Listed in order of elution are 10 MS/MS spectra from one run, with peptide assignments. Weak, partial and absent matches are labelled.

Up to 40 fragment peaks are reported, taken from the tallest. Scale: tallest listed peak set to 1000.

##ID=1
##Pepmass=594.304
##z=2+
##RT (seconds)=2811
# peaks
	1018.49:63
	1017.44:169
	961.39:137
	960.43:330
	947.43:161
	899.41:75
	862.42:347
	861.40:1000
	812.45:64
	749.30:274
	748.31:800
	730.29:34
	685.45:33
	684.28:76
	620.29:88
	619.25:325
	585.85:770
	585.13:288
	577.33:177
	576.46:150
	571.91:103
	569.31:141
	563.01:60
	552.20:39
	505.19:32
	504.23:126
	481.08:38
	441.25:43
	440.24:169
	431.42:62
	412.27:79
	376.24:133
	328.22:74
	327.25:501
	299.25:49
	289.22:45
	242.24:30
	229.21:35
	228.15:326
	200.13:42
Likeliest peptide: [Carbamidomethyl]-LGVIEDQSNR (probable)
PTMs: carbamidomethylation on the N-terminus | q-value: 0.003 | Order taken from the database: N9-R10
Matched peaks: a2+ (200.13), b2+ (228.15), y2+ (289.22), a3+ (299.25), b3+ (327.25), y3+ (376.24), a4+ (412.27), y7++ (431.42), b4+ (440.24), b4+ 13C (441.25), y4+ (504.23), y4+ 13C (505.19), b5+ (569.31), precursor-H2O++ (585.13), y5+ (619.25), y5+ 13C (620.29), b6+ (684.28), b6+ 13C (685.45), y6-H2O+ (730.29), y6+ (748.31), y6+ 13C (749.30), b7+ (812.45), y7+ (861.40), y7+ 13C (862.42), b8+ (899.41), y8+ (960.43), y8+ 13C (961.39), y9+ (1017.44), y9+ 13C (1018.49)

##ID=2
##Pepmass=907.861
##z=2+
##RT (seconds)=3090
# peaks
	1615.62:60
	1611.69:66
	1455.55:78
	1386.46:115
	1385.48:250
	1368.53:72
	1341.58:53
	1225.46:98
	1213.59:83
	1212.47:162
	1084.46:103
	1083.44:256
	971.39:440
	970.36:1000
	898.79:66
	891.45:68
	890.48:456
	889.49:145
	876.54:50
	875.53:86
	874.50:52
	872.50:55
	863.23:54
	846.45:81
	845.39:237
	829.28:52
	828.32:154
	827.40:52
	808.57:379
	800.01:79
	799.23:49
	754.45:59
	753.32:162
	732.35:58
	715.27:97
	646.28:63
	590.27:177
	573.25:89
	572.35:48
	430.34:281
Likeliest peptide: AQC[Carbamidomethyl]NEEIGC[Carbamidomethyl]YC[Carbamidomethyl]PEGK (secure)
PTMs: carbamidomethylation on C3, carbamidomethylation on C9 and carbamidomethylation on C11 | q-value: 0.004 | Order taken from the database: G8-C9, P12-E13, G14-K15
Matched peaks: y4+ (430.34), y5-H2O+ (572.35), y5-NH3+ (573.25), y5+ (590.27), b6-NH3+ (715.27), b6+ (732.35), y6+ (753.32), y6+ 13C (754.45), y13-H2O++ (799.23), y13++ (808.57), b7-H2O+ (827.40), b7-NH3+ (828.32), b7-NH3+ 13C (829.28), b7+ (845.39), b7+ 13C (846.45), y14++ (872.50), a8+ (874.50), precursor-H2O++ (898.79), y8+ (970.36), y8+ 13C (971.39), y9+ (1083.44), y9+ 13C (1084.46), y10+ (1212.47), y10+ 13C (1213.59), b10+ (1225.46), y11+ (1341.58), b11-NH3+ (1368.53), b11+ (1385.48), b11+ 13C (1386.46), y12+ (1455.55), b13+ (1611.69), y13+ (1615.62)

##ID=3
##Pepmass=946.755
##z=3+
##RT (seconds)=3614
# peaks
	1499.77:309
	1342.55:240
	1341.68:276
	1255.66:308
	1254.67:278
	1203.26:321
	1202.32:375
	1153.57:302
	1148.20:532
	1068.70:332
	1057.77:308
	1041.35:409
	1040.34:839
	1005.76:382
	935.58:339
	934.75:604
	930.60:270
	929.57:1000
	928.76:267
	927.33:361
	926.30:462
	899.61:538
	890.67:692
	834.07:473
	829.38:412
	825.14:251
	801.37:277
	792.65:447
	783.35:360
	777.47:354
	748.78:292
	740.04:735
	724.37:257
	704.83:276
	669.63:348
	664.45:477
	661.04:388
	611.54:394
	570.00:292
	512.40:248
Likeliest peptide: SRDDNQIHGDTVSASTLNSDC[Carbamidomethyl]EPYR isolated at M+1 (probable)
PTMs: carbamidomethylation on C21 | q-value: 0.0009 | Order taken from the database: S1-I7, H8-G9, T11-V12, S13-A14, S19-D20, C21-E22, P23-R25
Matched peaks: b9++ (512.40), b10++ (570.00), b12++ (669.63), y5+ (724.37), b14++ (748.78), b15++ (792.65), a7+ (801.37), b7+ (829.38), b23+++ or b16-H2O++ (834.07), b17++ (899.61), y7+ (926.30), y8+ (1040.34), y8+ 13C (1041.35), b20++ (1057.77), y9+ (1153.57), b22++ (1202.32), y10+ (1254.67), y11+ (1341.68), y11+ 13C (1342.55), y13+ (1499.77)

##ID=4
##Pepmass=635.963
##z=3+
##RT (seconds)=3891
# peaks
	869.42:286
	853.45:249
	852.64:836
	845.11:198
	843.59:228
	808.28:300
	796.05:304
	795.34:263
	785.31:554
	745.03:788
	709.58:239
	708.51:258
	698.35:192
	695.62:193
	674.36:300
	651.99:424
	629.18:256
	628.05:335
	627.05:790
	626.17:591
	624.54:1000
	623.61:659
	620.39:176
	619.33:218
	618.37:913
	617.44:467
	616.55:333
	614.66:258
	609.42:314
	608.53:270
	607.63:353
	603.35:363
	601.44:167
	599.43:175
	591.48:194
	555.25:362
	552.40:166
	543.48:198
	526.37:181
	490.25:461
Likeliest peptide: SNNTAESHVYQAIDEAR isolated at M+1 (secure)
PTMs: none | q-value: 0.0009 | From protein: Protein kinase C and casein kinase substrate in neurons protein 2 (A0A8W8NFN1) | Order taken from the database: S1-N2, A5-E6, H8-Y10, D14-R17
Matched peaks: y4+ (490.25), b10-H2O++ (543.48), b10++ (552.40), y10++ (601.44), y5+ (603.35), b11++ (616.55), b6+ (617.44), b12++ (651.99), y6+ (674.36), b13++ (708.51), y13++ (745.03), y14++ (795.34), y15++ (852.64)

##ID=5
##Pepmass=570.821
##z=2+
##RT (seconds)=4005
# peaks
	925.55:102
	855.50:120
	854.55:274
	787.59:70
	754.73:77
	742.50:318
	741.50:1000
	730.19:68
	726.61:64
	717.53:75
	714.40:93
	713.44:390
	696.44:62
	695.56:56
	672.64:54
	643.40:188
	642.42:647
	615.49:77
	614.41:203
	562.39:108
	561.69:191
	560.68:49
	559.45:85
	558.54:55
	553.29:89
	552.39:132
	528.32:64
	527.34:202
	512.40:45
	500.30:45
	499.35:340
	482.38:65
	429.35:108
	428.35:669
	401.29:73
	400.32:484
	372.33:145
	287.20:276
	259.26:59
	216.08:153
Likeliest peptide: [Carbamidomethyl]-TGAIVDVPVGR (favoured)
Matched peaks: b2+ (216.08), a3+ (259.26), b3+ (287.20), a4+ (372.33), b4+ (400.32), b4+ 13C (401.29), y4+ (428.35), y4+ 13C (429.35), b5+ (499.35), b5+ 13C (500.30), y5+ (527.34), y5+ 13C (528.32), precursor-H2O++ (561.69), b6+ (614.41), b6+ 13C (615.49), y6+ (642.42), y6+ 13C (643.40), b7-H2O+ (695.56), b7-NH3+ (696.44), b7+ (713.44), b7+ 13C (714.40), y7+ (741.50), y7+ 13C (742.50), y8+ (854.55), y8+ 13C (855.50), y9+ (925.55)

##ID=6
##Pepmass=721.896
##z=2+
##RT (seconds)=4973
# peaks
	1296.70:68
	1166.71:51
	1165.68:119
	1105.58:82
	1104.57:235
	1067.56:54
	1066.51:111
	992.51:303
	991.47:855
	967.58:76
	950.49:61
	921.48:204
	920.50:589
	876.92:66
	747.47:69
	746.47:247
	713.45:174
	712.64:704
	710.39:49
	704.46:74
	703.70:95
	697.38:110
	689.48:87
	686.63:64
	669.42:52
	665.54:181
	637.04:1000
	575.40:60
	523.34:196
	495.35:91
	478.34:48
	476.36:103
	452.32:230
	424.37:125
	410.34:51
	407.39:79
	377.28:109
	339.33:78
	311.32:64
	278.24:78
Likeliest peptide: LGPALAC[Propionamide]GNVVVMK (favoured)
Matched peaks: y2+ (278.24), a4+ (311.32), b4+ (339.33), y3+ (377.28), a5+ (424.37), b5+ (452.32), y4+ (476.36), a6+ (495.35), b6+ (523.34), y5+ (575.40), y12++ (637.04), y13++ (665.54), a7+ (669.42), y6+ (689.48), b7+ (697.38), precursor-H2O++ (712.64), y7+ (746.47), y7+ 13C (747.47), y8+ (920.50), y8+ 13C (921.48), b10-NH3+ (950.49), b10+ (967.58), y9+ (991.47), y9+ 13C (992.51), b11+ (1066.51), b11+ 13C (1067.56), y10+ (1104.57), y10+ 13C (1105.58), b12+ (1165.68), b12+ 13C (1166.71), b13+ (1296.70)

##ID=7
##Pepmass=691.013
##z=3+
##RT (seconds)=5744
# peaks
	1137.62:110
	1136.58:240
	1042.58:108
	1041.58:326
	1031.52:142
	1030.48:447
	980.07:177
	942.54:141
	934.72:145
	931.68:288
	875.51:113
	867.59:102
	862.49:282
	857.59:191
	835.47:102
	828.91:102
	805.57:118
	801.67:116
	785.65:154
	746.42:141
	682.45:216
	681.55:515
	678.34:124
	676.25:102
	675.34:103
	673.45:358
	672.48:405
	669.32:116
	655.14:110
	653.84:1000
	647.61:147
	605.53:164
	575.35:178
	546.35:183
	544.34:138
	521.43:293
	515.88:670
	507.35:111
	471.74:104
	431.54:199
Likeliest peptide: not identified

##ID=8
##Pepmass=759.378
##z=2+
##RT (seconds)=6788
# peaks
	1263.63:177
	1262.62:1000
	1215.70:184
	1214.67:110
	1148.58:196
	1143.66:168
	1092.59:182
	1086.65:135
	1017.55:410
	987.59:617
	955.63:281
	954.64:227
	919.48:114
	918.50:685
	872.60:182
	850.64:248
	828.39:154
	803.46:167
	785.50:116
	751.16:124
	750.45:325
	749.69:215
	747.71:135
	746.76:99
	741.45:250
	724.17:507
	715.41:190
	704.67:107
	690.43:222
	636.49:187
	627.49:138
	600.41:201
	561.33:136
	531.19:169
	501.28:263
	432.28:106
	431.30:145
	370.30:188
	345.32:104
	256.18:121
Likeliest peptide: [Carbamidomethyl]-VVNMVDIEDLGEK (favoured)
Matched peaks: b2+ (256.18), b3+ (370.30), b4+ (501.28), y5+ (561.33), b5+ (600.41), y6+ (690.43), b6+ (715.41), precursor-H2O++ (750.45), y7-H2O+ (785.50), y7+ (803.46), b7+ (828.39), y8+ (918.50), y8+ 13C (919.48), y9+ (1017.55), y10+ (1148.58), a11+ (1214.67), y11+ (1262.62), y11+ 13C (1263.63)

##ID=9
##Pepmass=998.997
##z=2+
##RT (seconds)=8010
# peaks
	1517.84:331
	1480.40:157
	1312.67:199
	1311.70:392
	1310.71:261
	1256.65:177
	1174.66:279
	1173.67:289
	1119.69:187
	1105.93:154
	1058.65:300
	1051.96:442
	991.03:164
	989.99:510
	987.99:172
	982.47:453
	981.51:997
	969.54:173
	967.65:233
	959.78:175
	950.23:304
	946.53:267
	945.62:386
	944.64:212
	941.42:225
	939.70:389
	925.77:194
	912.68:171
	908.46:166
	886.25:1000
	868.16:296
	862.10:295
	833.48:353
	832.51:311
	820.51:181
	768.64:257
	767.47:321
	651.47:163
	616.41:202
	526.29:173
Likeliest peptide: VTEDQ[Deamidated]LHDILSEVDLNR (uncertain); alternatively VTEDQLHDILSEVDLNR isolated at M+1 (outside chance)
Either deamidation, or the instrument picked a heavier isotope.
Matched peaks under the best match: y5+ (616.41), y7+ (832.51), y8+ (945.62), y8+ 13C (946.53), precursor-H2O++ (989.99), y9+ (1058.65), y10+ (1173.67), y11+ (1310.71)

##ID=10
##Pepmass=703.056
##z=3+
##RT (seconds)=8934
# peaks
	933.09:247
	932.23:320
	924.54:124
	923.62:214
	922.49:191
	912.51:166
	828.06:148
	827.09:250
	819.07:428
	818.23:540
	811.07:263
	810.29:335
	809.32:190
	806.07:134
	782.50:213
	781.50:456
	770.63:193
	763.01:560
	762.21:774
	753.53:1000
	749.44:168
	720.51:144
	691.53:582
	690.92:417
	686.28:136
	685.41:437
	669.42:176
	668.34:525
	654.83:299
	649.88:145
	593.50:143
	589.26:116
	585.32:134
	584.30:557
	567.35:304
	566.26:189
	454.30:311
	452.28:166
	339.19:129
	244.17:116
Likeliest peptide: ELNLNPQIN[Deamidated]GTMLTIPIPK (probable)
PTMs: deamidation on N9 | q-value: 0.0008 | Order taken from the database: E1-N5, P6-Q7, N9-T11, P16-I17, P18-K19
Matched peaks: y2+ (244.17), b3-H2O+ or y3-H2O+ (339.19), b4-H2O+ (452.28), y4+ (454.30), b5-H2O+ (566.26), y5+ (567.35), b5+ (584.30), b5+ 13C (585.32), b11-H2O++ (589.26), y11++ (593.50), y12++ (649.88), b12-H2O++ (654.83), y6+ (668.34), y6+ 13C (669.42), b13++ (720.51), y14++ or b14-H2O++ (762.21), y7+ (781.50), y7+ 13C (782.50), b7+ (809.32), y8+ (912.51), b8+ (922.49), b17-H2O++ (923.62)

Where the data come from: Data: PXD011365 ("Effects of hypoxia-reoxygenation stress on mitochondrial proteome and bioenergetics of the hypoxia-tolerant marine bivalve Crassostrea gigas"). Taxonomy: Magallana gigas. Conditions of this sample: material: gill mitochondria; extract: phosphoprotein-enriched mitochondrial proteins. Protein cleavage by trypsin. Fragmentation technique: CID. MS2 resolution: low (0.5 m/z tolerance).